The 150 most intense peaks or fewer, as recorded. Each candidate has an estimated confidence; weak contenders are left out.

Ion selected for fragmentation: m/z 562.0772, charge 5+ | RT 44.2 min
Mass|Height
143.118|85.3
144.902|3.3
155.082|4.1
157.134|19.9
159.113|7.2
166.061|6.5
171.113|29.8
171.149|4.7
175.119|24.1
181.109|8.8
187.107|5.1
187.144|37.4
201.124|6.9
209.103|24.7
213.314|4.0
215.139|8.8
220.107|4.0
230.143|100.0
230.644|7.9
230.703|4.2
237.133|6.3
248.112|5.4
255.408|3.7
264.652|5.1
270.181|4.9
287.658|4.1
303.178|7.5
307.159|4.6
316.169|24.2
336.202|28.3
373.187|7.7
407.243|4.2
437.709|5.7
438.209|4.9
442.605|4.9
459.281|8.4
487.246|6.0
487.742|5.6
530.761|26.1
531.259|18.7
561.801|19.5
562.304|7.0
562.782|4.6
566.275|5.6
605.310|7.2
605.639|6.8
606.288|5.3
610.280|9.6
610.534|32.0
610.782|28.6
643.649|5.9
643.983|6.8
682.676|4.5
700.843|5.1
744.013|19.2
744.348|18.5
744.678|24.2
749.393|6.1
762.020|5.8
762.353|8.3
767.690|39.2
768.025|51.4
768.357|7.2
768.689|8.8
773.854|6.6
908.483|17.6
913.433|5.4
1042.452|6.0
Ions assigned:
a2	143.118
internal SV-CO	159.113
b2	171.113
y1	175.119
internal HA-CO	181.109
internal SV	187.107
internal HA	209.103
y4^2	230.143
y4^2 M+1	230.644
internal VH	237.133
b3	270.181
y5^2	287.658
y6^2	316.169
internal VVH	336.202
y7^2	373.187
internal VVHA	407.243
y8^2	437.709
y8^2 M+1	438.209
y4	459.281
y9^2	487.246
y10^2	530.761
y10^2 M+1	531.259
y11^2	566.275
y18^3	605.310
y18^3 M+1	605.639
y19^3	643.649
y19^3 M+1	643.983
y22^3	744.013
y22^3 M+1	744.348
y22^3 M+2	744.678
y23^3	767.690
y23^3 M+1	768.025
y23^3 M+2	768.357
y23^3 M+3	768.689
Likeliest peptide: AVVVHAGEDDLGRGGNQASVENGN(deam)AGRR - 80%; alternatively AVVVHAGEDDLGRGGNQASVEN(deam)GNAGRR - 20%
The fragments leave the site open.
Protein: Superoxide dismutase [Cu-Zn] (SOD3, A0A9L0SUY6); Organism: Equus caballus

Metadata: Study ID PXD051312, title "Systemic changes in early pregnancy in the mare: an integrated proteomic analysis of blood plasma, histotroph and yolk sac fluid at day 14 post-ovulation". The sample material stems from Equus caballus. The protease used was trypsin. Fragmentation: HCD.